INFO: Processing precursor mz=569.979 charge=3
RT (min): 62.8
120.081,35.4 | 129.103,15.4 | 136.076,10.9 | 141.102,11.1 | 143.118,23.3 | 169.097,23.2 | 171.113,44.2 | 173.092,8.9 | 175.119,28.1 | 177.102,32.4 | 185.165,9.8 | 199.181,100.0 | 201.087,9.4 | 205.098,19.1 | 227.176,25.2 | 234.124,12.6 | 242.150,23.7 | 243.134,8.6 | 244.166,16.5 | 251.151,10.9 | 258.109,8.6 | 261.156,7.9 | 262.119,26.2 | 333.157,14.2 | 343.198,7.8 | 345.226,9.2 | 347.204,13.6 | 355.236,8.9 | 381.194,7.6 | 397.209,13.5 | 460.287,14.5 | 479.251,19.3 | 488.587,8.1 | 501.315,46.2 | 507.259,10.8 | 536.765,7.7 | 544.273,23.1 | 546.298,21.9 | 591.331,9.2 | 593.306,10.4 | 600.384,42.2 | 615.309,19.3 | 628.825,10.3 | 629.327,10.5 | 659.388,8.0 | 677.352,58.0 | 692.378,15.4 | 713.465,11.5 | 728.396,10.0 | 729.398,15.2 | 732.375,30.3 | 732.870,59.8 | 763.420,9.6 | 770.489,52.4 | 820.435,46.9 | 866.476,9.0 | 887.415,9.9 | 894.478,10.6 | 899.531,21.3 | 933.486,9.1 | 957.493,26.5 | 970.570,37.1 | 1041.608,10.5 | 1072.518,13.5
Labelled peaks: 175.119 -> y1, 347.204 -> y3, 460.287 -> y4, 591.331 -> y5, 692.378 -> y6, 763.420 -> y7, 820.435 -> y8, 957.493 -> y9, 479.251 -> y9(2+), 1072.518 -> y10, 536.765 -> y10(2+), 593.306 -> y11(2+), 628.825 -> y12(2+), 677.352 -> y13(2+), 227.176 -> b2, 355.236 -> b3, 732.375 -> y14-18(2+), 732.870 -> y14-17(2+), 199.181 -> a2, 397.209 -> internal-PALD, 629.327 -> y12(2+)+i
Proposed peptide: LIQPALDHGATMLTAR, 0.99
Mods: none
Share of listed intensity explained: 41%
Backbone bonds with an ion: 13 of 15
Protein's organism: Paracoccus denitrificans
Order taken from the database: T14-A15
Another precursor seems to contribute: VAAEGLVGVAVR, 2+, precursor 570.84. Ions: 171.113 -> b2, 242.150 -> b3, 345.226 -> y3, 501.315 -> y5, 600.384 -> y6, 713.465 -> y7, 770.489 -> y8, 899.531 -> y9, 970.570 -> y10, 1041.608 -> y11

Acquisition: Organism: Paracoccus denitrificans PD1222. The sample: strain: PD1222; material: cells; time: mid-exponential phase; extract: SDS lysate, tryptic peptides (SP3). The digesting enzyme was trypsin. Instrument: Q Exactive.